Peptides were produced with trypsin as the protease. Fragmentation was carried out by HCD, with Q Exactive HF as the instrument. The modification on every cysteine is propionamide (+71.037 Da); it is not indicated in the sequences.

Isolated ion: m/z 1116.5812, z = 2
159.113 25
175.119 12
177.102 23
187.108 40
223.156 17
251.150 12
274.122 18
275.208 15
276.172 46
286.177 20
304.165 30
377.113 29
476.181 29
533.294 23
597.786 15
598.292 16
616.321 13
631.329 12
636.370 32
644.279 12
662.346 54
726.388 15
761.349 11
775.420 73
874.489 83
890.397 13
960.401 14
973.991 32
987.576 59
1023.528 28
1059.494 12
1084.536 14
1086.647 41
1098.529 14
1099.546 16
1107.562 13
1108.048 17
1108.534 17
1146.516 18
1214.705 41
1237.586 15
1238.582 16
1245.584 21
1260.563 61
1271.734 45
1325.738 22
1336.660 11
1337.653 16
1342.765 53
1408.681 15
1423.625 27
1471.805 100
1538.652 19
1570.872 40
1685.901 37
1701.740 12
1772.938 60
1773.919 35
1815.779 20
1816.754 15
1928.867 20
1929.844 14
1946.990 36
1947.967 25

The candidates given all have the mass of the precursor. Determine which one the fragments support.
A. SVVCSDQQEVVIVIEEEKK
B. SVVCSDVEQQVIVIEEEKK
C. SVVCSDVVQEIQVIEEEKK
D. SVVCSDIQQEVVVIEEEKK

B = SVVCSDVEQQVIVIEEEKK.

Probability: 99%
Peak labels: 1471.805: y12; 874.489: y7; 775.420: y6; 1772.938: y15; 987.576: y8; 662.346: y5; 1342.765: y11; 1214.705: y10; 1086.647: y9; 1570.872: y13; 187.108: b2; 1685.901: y14; 1946.990: y16; 973.991: y16 2+; 476.181: VCSD internal; 377.113: CSD internal; 1023.528: y17 2+; 159.113: a2; 533.294: y4; 1325.738: y11-NH3; 1245.584: b11; 286.177: b3; 1146.516: b10; 274.122: VC internal; 275.208: y2; 1107.562: parent-H2O 2+; 890.397: b8; 644.279: b6-H2O; 761.349: b7